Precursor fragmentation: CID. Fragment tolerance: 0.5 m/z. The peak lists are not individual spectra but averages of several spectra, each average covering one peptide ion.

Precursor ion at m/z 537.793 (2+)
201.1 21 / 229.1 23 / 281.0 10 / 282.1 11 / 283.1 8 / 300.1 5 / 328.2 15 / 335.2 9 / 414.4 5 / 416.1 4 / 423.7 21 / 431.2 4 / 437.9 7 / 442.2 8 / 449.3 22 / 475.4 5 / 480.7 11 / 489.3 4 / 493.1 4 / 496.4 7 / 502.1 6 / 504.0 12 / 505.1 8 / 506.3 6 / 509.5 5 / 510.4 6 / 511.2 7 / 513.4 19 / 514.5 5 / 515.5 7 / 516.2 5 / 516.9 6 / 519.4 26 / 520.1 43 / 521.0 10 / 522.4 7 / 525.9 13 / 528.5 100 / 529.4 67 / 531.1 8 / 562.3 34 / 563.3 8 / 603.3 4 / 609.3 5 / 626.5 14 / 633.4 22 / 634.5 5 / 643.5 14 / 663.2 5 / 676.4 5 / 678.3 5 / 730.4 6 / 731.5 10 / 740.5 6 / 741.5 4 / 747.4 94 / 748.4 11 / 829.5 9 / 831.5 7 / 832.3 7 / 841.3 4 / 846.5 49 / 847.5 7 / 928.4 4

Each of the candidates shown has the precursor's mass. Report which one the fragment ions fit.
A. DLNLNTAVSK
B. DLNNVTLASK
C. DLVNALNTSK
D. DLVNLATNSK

C
Matches (b and y ions) = 7 for A, 7 for B, 17 for C and 13 for D.

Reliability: 0.99
Fragment matches: 201.1 a2+ | 229.1 b2+ | 328.2 b3+ | 335.2 y3+ | 423.7 y8++ | 431.2 y4-H2O+ | 442.2 b4+ | 449.3 y4+ | 513.4 b5+ | 514.5 b5+ isotope | 528.5 prec-H2O++ | 562.3 y5+ | 563.3 y5+ isotope | 609.3 b6-NH3+ | 626.5 b6+ | 633.4 y6+ | 634.5 y6+ isotope | 730.4 y7-NH3+ | 740.5 b7+ | 747.4 y7+ | 748.4 y7+ isotope | 829.5 y8-NH3+ | 846.5 y8+ | 847.5 y8+ isotope | 928.4 b9+